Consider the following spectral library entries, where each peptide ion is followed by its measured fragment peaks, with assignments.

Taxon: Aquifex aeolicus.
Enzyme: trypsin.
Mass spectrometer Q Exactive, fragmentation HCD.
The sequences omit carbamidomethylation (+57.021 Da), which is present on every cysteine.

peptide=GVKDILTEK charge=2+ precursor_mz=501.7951
(157.097 14.4) b2
(161.781 1.0)
(167.119 1.0)
(179.596 1.1)
(181.097 1.3)
(183.150 2.5)
(185.164 2.2)
(197.128 2.2) LT-H2O internal
(197.164 1.4)
(199.107 1.9)
(199.180 2.5) IL-CO internal
(201.123 3.0) DI-CO internal
(209.091 1.4)
(215.139 1.9) LT internal
(224.173 1.3)
(226.118 4.4)
(227.102 3.3)
(227.176 1.3) IL internal
(228.171 2.5) VK internal
(229.117 7.3) DI internal
(231.097 3.4) TE internal
(240.134 6.3)
(244.129 6.7) KD internal
(258.145 18.3) y2-H2O
(267.182 2.6) b3-H2O
(273.132 1.1)
(276.155 18.5) y2
(283.897 1.2)
(285.191 2.3) b3
(293.383 1.0)
(301.132 1.3)
(326.170 2.2)
(328.228 1.1)
(333.180 1.1)
(339.200 1.1)
(342.203 7.7) DIL internal
(343.199 1.2) VKD internal
(345.177 1.5)
(355.161 1.1)
(357.214 6.6) KDI internal
(359.192 3.4) y3-H2O
(377.203 34.6) y3
(382.208 4.0) b4-H2O
(385.208 1.8)
(400.218 18.1) b4
(406.236 3.0)
(414.745 4.1) y7-H2O 2+
(415.236 39.4) y7-NH3 2+
(423.749 68.4) y7 2+
(425.239 4.8)
(427.755 1.4)
(428.258 3.2)
(440.243 1.2)
(442.304 1.6)
(443.250 4.3) DILT internal
(451.266 1.2)
(458.263 1.3)
(470.296 8.9) KDIL internal
(472.277 4.5) y4-H2O
(473.283 10.4) y8 2+
(478.274 1.7)
(484.278 9.9)
(485.306 4.1) a5
(490.287 22.2) y4
(492.788 9.2) precursor-H2O 2+
(495.290 1.3) b5-H2O
(511.255 2.0)
(513.304 11.5) b5
(543.352 1.7)
(553.332 4.4)
(554.282 5.0)
(571.348 6.0)
(585.360 3.1) y5-H2O
(585.800 1.2)
(587.303 1.4)
(598.394 2.1) a6
(603.371 27.8) y5
(614.350 2.3)
(626.388 7.3) b6
(644.842 3.8)
(682.384 3.5)
(683.372 1.8)
(694.375 2.1)
(700.386 13.9) y6-H2O
(701.377 5.7) y6-NH3
(709.426 4.4) b7-H2O
(710.420 2.3)
(718.397 100.0) y6
(727.433 4.1) b7
(728.423 1.5)
(743.390 1.4)
(811.471 1.4)
(828.483 7.0) y7-H2O
(829.475 4.3)
(838.463 1.7) b8-H2O
(839.467 1.8) b8-H2O isotope
(846.322 1.7)
(846.492 82.7) y7
(846.654 2.6)
(856.479 4.3) b8
Conf.: near certain, 99%

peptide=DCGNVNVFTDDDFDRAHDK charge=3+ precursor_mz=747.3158
(153.342 5.1)
(159.077 10.6)
(172.073 8.9) GN internal
(185.056 14.8)
(186.124 27.1) NV-CO internal
(202.712 5.4)
(204.134 12.4)
(214.120 36.6) NV internal
(226.120 8.0)
(239.114 9.4)
(242.077 31.8)
(245.129 6.1)
(248.070 32.6) a2
(259.039 22.2)
(262.140 22.6) y2
(271.141 14.0) GNV internal
(276.065 68.9) b2
(299.169 6.0)
(303.204 7.0)
(332.104 7.7) CGN internal
(333.086 14.4) b3
(399.198 8.9) y3
(402.109 11.8)
(429.122 8.0) b4-H2O
(430.104 9.6) b4-NH3
(444.719 9.7) y7 2+
(447.131 40.2) b4
(467.225 7.9)
(484.253 12.9)
(509.275 19.2)
(546.197 23.0) b5
(559.740 6.8) y9 2+
(617.258 6.2) y10 2+
(626.338 25.1) y5
(655.299 6.6)
(666.303 10.2)
(667.787 26.7) y11 2+
(668.285 28.7) y11 2+ isotope
(677.248 6.4)
(703.324 7.5)
(715.322 11.9)
(729.370 10.9)
(731.830 16.6)
(732.316 23.1) y12-H2O 2+
(735.958 8.4)
(741.317 72.1) y12 2+
(790.854 30.6) y13 2+
(791.350 33.8) y13 2+ isotope
(838.874 12.7) y14-H2O 2+
(839.370 14.5) y14-H2O 2+ isotope
(839.858 15.8)
(847.875 100.0) y14 2+
(852.856 12.5)
(853.365 19.5)
(888.429 19.8) y7
(889.410 11.6)
(897.410 26.1) y15 2+
(909.877 11.0)
(954.429 14.3) y16 2+
(974.424 28.5) y17-NH3 2+
(982.940 69.9) y17 2+
(1003.465 12.8) y8
(1004.454 7.3)
(1022.454 7.4)
(1068.450 14.6)
(1118.486 22.1) y9
(1188.450 9.2)
(1233.521 21.1) y10
(1297.065 7.5)
(1334.560 33.4) y11
(1481.627 40.3) y12
Conf.: near certain, 99%

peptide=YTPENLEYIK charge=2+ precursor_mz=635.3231
(157.134 13.1)
(173.092 11.5)
(175.119 12.9)
(185.129 4.6)
(192.102 55.1)
(197.129 6.4)
(199.108 13.2) TP internal
(200.139 20.9) NL-CO internal
(202.087 9.0)
(213.190 3.4)
(215.139 13.1) LE-CO internal
(227.103 14.7) PE internal
(228.135 7.6) NL internal
(237.123 58.8) a2
(243.133 4.1) LE internal
(260.196 4.6) y2
(265.118 26.9) b2
(273.119 5.0)
(290.188 3.6)
(302.136 10.0)
(341.145 10.0) PEN internal
(353.989 4.1)
(357.177 5.2) ENL internal
(423.260 12.3) y3
(460.251 10.2)
(494.758 9.8) y8-NH3 2+
(503.267 100.0) y8 2+
(528.256 13.6)
(552.301 5.9) y4
(583.275 15.2) PENLE internal
(591.808 4.3)
(608.806 8.5)
(622.335 4.4)
(630.359 5.5)
(640.432 4.2)
(665.391 9.7) y5
(743.370 5.6)
(746.335 21.8) PENLEY internal
(750.412 5.0)
(779.428 26.0) y6
(807.893 24.1)
(859.431 5.8)
(869.448 6.4)
(894.439 3.8)
(908.473 34.5) y7
(922.381 4.1)
(935.423 6.0)
(963.521 5.2)
(1005.523 85.7) y8
(1027.504 5.7)
(1169.077 4.3)
Conf.: near certain, 99%

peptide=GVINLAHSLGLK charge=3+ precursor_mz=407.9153
(157.097 29.1) b2
(183.113 24.4)
(200.140 47.4)
(211.108 17.3)
(217.083 29.3)
(228.135 81.2)
(244.554 15.6)
(245.076 23.4)
(248.780 19.4)
(298.081 17.6)
(300.684 16.3)
(341.216 20.7) INL internal
(356.903 19.0)
(388.657 16.0)
(442.277 28.0)
(476.783 29.5) y9 2+
(477.283 37.8)
(517.334 42.4) y5
(533.326 46.5) y10 2+
(571.317 29.2)
(654.296 21.5)
(654.393 62.8) y6
(688.858 17.4)
(708.747 20.3)
(725.427 100.0) y7
(807.453 19.8)
(838.515 45.8) y8
(914.504 19.8)
(963.539 21.5)
Conf.: near certain, 99%

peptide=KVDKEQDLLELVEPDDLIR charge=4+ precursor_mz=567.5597
(155.081 3.2)
(157.097 5.1)
(157.134 6.9)
(159.076 3.2)
(175.119 19.2) y1
(181.098 3.2)
(183.113 4.5)
(183.149 3.1)
(185.093 7.6)
(185.129 14.4)
(185.165 32.6)
(187.087 3.1)
(187.107 3.7)
(199.181 3.6)
(201.123 11.2)
(209.092 4.5)
(213.087 5.6)
(213.160 18.6)
(215.139 5.4)
(229.119 10.0)
(235.108 4.6)
(243.134 10.0)
(244.166 6.3)
(255.145 3.7)
(272.172 10.3)
(284.123 4.2)
(288.203 6.5) y2
(300.120 3.8)
(310.166 3.4)
(319.111 3.0)
(342.200 4.4) DLL internal
(343.208 24.6)
(364.700 42.6) b6 2+
(397.206 3.4)
(401.285 13.2) y3
(439.148 5.2)
(472.250 31.9)
(478.757 5.4) b8 2+
(516.315 22.1) y4
(521.299 8.4)
(521.807 3.3)
(535.297 15.6) b9 2+
(543.279 9.9)
(559.185 7.1)
(563.786 4.0)
(575.317 6.7)
(585.825 10.2)
(590.814 3.2) b10-H2O 2+
(591.311 7.8) b10-NH3 2+
(591.827 4.4)
(599.821 30.3) b10 2+
(619.320 66.2)
(621.295 9.1)
(631.342 22.8) y5
(634.359 3.6)
(642.361 9.0)
(644.276 3.3)
(646.219 8.6)
(647.353 3.2) b11-H2O 2+
(647.854 4.1) b11-NH3 2+
(656.359 17.9) b11 2+
(661.391 3.5)
(670.826 5.8)
(672.275 12.7)
(673.270 4.2)
(702.335 19.8)
(709.918 21.8)
(728.393 100.0) b6
(732.409 21.7)
(733.402 8.0)
(744.361 5.1)
(745.855 6.9)
(746.359 7.4)
(759.306 10.9)
(759.451 3.5)
(785.353 9.0)
(817.898 3.9)
(839.426 14.6) y7-H2O
(843.431 3.6)
(845.482 3.9)
(854.398 3.2)
(857.435 22.5) y7
(858.415 7.1)
(872.384 8.1)
(873.398 3.3)
(905.426 4.5)
(956.504 11.7) b8
(957.524 3.7)
(971.455 11.7)
(1022.627 7.0)
(1067.535 4.0)
(1069.570 5.6)
(1084.544 4.7)
(1085.538 5.9)
(1183.632 4.2)
(1191.599 3.8)
(1192.584 4.0)
(1198.642 11.2) b10
(1306.610 6.7)
(2102.573 3.1)
Conf.: near certain, 99%